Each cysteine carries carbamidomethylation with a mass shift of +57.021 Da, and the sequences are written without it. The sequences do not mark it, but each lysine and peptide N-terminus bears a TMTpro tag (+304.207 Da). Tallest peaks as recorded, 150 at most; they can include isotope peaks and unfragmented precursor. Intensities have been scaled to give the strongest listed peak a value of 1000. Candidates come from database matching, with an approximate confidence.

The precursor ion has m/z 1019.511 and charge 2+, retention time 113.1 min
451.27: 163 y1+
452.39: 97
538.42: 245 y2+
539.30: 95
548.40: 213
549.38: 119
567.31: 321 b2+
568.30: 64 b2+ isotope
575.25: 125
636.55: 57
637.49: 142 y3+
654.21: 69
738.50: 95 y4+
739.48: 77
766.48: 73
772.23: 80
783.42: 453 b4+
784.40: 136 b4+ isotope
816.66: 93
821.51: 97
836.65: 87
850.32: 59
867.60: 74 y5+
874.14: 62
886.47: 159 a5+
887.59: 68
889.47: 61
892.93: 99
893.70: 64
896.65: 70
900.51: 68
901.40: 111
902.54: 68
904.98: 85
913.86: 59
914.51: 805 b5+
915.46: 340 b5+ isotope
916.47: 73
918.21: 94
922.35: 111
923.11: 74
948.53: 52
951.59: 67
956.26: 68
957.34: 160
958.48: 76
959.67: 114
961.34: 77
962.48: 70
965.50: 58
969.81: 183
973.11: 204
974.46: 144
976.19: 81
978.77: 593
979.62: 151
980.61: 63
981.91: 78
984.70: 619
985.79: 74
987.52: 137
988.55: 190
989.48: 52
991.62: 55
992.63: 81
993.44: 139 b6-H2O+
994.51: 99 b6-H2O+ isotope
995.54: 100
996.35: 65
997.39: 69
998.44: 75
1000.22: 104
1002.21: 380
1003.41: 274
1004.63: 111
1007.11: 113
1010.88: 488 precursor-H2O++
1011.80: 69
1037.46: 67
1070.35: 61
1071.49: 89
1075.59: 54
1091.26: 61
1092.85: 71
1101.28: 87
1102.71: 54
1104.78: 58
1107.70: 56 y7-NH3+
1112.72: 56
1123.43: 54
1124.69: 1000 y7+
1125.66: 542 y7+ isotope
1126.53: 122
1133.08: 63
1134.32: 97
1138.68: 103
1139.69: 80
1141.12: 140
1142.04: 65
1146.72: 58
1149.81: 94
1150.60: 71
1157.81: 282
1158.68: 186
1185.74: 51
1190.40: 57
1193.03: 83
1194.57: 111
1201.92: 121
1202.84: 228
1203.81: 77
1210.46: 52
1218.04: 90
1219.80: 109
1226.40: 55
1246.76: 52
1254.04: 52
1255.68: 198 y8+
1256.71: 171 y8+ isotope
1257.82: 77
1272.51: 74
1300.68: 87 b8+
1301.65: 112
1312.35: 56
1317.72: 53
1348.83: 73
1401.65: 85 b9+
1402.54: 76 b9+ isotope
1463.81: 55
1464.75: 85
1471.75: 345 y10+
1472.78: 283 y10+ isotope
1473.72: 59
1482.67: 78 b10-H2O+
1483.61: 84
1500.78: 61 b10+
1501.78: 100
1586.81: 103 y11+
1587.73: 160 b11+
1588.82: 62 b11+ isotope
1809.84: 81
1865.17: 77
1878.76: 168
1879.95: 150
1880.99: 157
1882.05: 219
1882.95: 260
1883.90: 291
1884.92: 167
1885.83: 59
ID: FDSEMPCETVSK
Posterior probability: 99%
Close rivals: none in contention
Modifications: only the fixed ones
Elemental formula: C75[13C]14H142N16[15N]4O29S2
Bonds covered: 9 of 11
From protein: Kinesin-like protein KIF16B (KIF16B, Q96L93)
Location: 236-247
Organism: Homo sapiens

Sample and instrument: Sampled organism(s): Homo sapiens. Sample conditions: strain: HEK293A; material: cells; extract: streptavidin pulldown of biotinylated proteins; multiplexed conditions: Galphaq(Q209L)-TurboID, Galphaq(wild type)-TurboID, TurboID-CaaX control. Peptides were produced with trypsin as the protease. Spectra were recorded on Orbitrap Fusion using CID fragmentation. The fragment scans are low resolution (about ±0.5 m/z).